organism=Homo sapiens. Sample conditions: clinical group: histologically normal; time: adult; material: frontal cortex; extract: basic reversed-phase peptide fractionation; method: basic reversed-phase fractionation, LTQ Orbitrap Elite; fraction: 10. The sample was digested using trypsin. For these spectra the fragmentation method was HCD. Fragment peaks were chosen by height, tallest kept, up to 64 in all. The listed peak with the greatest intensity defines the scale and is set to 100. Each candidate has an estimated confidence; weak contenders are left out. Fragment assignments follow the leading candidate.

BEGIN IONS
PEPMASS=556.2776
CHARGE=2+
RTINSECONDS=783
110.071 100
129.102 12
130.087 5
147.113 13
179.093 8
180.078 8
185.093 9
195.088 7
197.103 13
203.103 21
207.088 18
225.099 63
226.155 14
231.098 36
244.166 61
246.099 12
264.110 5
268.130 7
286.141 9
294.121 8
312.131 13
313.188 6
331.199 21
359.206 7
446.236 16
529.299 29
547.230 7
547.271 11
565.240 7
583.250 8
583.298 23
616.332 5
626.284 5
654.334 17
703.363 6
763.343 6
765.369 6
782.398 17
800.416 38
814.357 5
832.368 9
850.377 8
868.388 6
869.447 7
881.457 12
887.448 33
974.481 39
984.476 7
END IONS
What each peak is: y1+ +K 147.113; y2+ +P 244.166; y3+ +S 331.199; y5+ +PT 529.299; y6+ +S 616.332; y7+ +S 703.363; y8+ +P 800.416; y9+ +S 887.448; y10+ +S 974.481; b2+ +HS 225.099; b3+ +S 312.131; b6+ +PSS 583.250; b9+ +PTS 868.388; y1-H2O+ 129.102; y1-NH3+ 130.087; y2-H2O+ 226.155; y3-H2O+ 313.188; y9-H2O+ 869.447; b2-H2O+ 207.088; b3-H2O+ 294.121; b6-H2O+ 565.240; b8-H2O+ 763.343; b9-H2O+ 850.377; a2+ 197.103; precursor-H2O++ 547.271; int. SP 185.093; int. SPT-H2O 268.130; int. SPT 286.141; Imm-H 110.071
Candidates:
* HSSPSSPTSPK | probable
PTMs: none
Molecular formula: C46H74N14O18
Error: +9.1 ppm
Intensity explained: 72%
Cleavages seen: 9 of 10
From protein: Cyclin-dependent kinase 14 (CDK14, O94921)
Protein positions: 118-128
Observed mass: 1110.541 Da
Residues the ladder does not order: P7-T8